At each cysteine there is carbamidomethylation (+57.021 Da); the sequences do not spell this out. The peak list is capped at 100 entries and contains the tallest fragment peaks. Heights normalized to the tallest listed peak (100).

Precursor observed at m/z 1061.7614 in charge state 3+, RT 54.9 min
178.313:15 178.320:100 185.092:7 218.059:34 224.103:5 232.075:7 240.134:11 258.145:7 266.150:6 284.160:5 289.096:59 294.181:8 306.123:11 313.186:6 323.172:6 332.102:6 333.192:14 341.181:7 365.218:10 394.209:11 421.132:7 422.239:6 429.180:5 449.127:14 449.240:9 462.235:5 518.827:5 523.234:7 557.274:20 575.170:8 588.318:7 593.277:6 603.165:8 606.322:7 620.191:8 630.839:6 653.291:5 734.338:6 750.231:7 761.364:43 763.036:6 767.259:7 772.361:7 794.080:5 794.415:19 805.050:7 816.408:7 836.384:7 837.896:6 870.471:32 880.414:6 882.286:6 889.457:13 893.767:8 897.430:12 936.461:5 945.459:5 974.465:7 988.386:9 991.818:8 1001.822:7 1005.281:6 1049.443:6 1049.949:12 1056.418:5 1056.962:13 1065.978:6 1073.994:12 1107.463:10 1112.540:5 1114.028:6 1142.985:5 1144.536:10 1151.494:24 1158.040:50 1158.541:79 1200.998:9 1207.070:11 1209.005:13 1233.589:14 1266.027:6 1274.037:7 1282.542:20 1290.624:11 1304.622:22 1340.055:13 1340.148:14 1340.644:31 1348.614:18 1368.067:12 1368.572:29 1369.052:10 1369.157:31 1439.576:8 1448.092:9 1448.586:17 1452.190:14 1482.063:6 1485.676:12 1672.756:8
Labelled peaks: 333.192 y2 | 462.235 y3 | 593.277 y4 | 761.364 y6 | 889.457 y7 | 1233.589 y10 | 1348.614 y11 | 1485.676 y12 | 836.384 y13++ | 1151.494 y19++ | 1209.005 y20++ | 1282.542 y21++ | 1368.067 y23++ | 1448.092 y24++ | 218.059 b2 | 289.096 b3 | 449.127 b4 | 620.191 b6 | 767.259 b7 | 882.286 b8 | 734.338 y12-H2O++ | 1056.962 y17-NH3++ | 1142.985 y19-NH3++ | 1274.037 y21-NH3++ | 1439.576 y24-NH3++ | 603.165 b6-NH3 | 750.231 b7-NH3 | 421.132 a4 | 332.102 CGN internal | 429.180 PAME internal | 557.274 PAMEK internal | 1368.572 y23++ isotope | 1448.586 y24++ isotope
Call: CGACGNFDGDQTNDWHDSQEKPAMEKW 99%
Chemical formula: C132H187N39O48S3; Calculated mass: 3182.2553 Da; Precursor error: +2.2 ppm; Matched intensity: 37%; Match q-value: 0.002; Source protein: IgGFc-binding protein (FCGBP, Q9Y6R7); Protein's organism: Homo sapiens; Observed mass: 3182.262 Da; Order not shown by the fragments: C1-G2, G5-N6, G9-D14, S18-E20, P22-A23, K26-W27

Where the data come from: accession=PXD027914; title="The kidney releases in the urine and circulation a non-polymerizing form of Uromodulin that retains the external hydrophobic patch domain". Sample organism: Homo sapiens. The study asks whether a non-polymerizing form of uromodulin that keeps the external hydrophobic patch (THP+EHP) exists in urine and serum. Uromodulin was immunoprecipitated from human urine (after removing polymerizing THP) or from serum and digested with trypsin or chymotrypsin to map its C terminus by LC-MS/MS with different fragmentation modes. Sample details: method: Orbitrap Fusion Lumos, chymotrypsin digest, EThcD. Digestion: chymotrypsin. Dissociation method: HCD.